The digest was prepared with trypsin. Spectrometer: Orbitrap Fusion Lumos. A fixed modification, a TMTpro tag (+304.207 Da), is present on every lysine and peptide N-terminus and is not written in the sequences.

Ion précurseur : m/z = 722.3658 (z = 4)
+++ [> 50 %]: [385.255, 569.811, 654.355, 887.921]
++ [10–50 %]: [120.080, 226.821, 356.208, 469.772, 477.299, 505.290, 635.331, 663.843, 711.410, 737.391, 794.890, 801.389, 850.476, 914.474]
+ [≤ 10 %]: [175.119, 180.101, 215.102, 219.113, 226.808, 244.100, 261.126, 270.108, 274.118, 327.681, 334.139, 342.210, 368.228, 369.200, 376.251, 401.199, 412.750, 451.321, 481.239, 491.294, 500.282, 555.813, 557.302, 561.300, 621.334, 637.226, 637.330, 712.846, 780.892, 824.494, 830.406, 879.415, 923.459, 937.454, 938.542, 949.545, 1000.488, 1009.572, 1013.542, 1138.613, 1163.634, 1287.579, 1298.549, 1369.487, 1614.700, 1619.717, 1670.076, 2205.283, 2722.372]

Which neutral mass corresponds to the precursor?
Neutral mass: 2885.434 Da; formula: (m/z − 1.00728) × 4.

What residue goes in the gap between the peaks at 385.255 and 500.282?
The match is aspartate (D): gap 115.027, residue mass 115.027.

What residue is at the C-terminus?
R (arginine).

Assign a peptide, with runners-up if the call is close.
ATPHINAEMGDFADVVLM[Oxidation]PGDPLR
Probability correct: 99%
Lower-ranked matches: n/a

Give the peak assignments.
| m/z | ion |
|---|---|
| 887.921 | b14++ |
| 654.355 | y6+ |
| 385.255 | y3+ |
| 569.811 | b8++ |
| 794.890 | b12++ |
| 356.208 | b4++ |
| 120.080 | F immonium |
| 850.476 | y8-CH4SO+ |
| 635.331 | b9++ |
| 737.391 | y7-CH4SO+ |
| 505.290 | b7++ |
| 914.474 | y8+ |
| 469.772 | b6++ |
| 801.389 | y7+ |
| 711.410 | b4+ |
| 477.299 | b2+ |
| 663.843 | b10++ |
| 949.545 | y9-CH4SO+ |
| 824.494 | b5+ |
| 937.454 | b15++ |
| 780.892 | y14++ |
| 830.406 | b13++ |
| 879.415 | b14-NH3++ |
| 175.119 | y1+ |
| 334.139 | int(DFA) |
| 327.681 | y6++ |
| 1013.542 | y9+ |
| 712.846 | b11-NH3++ |
| 412.750 | b5++ |
| 557.302 | y5+ |
| 368.228 | y3-NH3+ |
| 561.300 | b8-NH3++ |
| 637.330 | y6-NH3+ |
| 1138.613 | b8+ |
| 376.251 | b1+ |
| 401.199 | y7++ |
| 369.200 | y7-CH4SO++ |
| 261.126 | int(LM[Oxidation]) |
| 938.542 | b6+ |
| 500.282 | y4+ |
| 270.108 | int(PGD) |
| 1009.572 | b7+ |
| 1163.634 | y11-CH4SO+ |
| 219.113 | int(FA) |
| 215.102 | int(DV) |

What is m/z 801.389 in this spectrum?
m/z 801.389 is due to y7+, that is, the last 7 residues (MPGDPLR), charge 1+.

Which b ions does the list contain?
b1, b2, b4, b5, b6, b7, b8, b9, b10, b12, b13, b14 and b15.

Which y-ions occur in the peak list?
y1, y3, y4, y5, y6, y7, y8, y9 and y14.